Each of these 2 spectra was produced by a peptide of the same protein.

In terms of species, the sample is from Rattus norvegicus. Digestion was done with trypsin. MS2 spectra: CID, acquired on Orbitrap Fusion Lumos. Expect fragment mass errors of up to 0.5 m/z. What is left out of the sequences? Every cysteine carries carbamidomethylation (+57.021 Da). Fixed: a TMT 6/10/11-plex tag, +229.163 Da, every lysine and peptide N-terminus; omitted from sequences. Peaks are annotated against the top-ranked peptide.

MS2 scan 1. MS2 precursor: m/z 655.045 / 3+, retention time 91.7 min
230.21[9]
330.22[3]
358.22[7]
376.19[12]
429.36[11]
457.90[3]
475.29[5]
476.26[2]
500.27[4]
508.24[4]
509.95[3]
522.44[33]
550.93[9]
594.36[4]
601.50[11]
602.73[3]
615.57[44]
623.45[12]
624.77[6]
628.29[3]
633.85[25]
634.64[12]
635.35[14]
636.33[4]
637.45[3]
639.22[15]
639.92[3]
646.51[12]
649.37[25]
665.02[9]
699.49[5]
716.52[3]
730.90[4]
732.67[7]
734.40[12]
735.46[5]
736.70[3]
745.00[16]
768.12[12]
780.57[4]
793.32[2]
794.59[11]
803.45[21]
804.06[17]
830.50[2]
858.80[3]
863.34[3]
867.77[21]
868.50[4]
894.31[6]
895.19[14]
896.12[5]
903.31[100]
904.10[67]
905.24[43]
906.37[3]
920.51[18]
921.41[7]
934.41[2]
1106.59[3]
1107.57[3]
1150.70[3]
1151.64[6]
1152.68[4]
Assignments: 376.19 = y1, 475.29 = y2, 635.35 = y3, 734.40 = y4, 920.51 = y6, 1106.59 = y8, 768.12 = y10++, 803.45 = y11++, 500.27 = b3, 457.90 = b5++, 522.44 = b6++, 550.93 = b7++, 615.57 = b8++, 665.02 = b9++, 745.00 = b10++, 330.22 = a1, 429.36 = b4++ or b2, 794.59 = b11++ or y11-H2O++, 649.37 = prec-H2O+++, 636.33 = y3 M+1, 735.46 = y4 M+1, 921.41 = y6 M+1
Rank 1: QAAKGEGEVCVK, 0.99

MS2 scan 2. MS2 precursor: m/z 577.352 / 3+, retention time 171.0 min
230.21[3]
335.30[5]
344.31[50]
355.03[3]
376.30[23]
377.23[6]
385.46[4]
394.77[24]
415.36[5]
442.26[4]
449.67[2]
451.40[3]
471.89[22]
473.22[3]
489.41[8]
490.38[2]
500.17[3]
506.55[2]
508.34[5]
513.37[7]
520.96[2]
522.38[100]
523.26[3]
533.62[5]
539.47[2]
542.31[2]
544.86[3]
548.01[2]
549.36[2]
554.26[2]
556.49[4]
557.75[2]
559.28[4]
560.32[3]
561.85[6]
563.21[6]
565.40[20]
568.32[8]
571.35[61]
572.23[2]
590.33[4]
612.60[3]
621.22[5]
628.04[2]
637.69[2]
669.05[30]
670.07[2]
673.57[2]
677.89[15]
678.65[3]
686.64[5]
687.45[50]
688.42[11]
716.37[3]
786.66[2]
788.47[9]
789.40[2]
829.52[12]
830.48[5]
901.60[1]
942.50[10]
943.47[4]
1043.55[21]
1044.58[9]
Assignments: 376.30 = y1, 489.41 = y2, 590.33 = y3, 687.45 = y4, 344.31 = y4++, 788.47 = y5, 394.77 = y5++, 901.60 = y6, 451.40 = y6++, 716.37 = b5, 829.52 = b6, 415.36 = b6++, 942.50 = b7, 471.89 = b7++, 1043.55 = b8, 522.38 = b8++, 677.89 = b11++, 513.37 = b8-H2O++, 561.85 = b9-H2O++, 669.05 = b11-H2O++, 377.23 = y1 M+1, 490.38 = y2 M+1, 789.40 = y5 M+1, 830.48 = b6 M+1, 943.47 = b7 M+1, 1044.58 = b8 M+1
Rank 1: SIDNGLLTPTLK, 0.99

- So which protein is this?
  Long-chain-fatty-acid--CoA ligase 1 (Acsl1, P18163).

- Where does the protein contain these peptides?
  QAAKGEGEVCVK (501-512), SIDNGLLTPTLK (665-676).

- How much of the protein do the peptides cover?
  24 of 699 residues (3%).